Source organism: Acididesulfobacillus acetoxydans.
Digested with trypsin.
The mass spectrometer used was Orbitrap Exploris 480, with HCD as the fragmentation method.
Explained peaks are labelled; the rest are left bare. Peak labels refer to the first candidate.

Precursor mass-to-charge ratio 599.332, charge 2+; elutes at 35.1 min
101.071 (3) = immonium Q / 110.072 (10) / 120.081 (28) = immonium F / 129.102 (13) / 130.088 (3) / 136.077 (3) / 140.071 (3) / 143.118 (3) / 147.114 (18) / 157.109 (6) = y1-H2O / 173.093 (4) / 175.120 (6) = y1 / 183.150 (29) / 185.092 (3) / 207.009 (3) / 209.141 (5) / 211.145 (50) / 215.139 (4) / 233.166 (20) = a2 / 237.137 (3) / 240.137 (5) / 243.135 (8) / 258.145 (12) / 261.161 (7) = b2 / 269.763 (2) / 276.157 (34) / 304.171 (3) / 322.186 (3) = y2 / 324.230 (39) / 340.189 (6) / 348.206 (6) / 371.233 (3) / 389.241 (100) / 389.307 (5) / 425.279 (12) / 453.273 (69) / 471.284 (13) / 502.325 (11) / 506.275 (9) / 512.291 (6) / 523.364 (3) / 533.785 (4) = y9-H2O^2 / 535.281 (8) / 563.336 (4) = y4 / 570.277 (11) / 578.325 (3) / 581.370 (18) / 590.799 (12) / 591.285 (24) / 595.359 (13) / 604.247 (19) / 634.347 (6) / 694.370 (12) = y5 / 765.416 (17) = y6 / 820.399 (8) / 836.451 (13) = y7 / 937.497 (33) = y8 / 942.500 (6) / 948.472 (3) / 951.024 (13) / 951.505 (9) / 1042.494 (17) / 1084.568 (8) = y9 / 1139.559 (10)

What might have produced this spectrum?
IFTAAMQLFR (almost certain, 99%)

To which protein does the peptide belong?
Bacterial regulatory proteins, tetR family (DEACI_0355, A0A8S0X6F3), residues 18 to 27.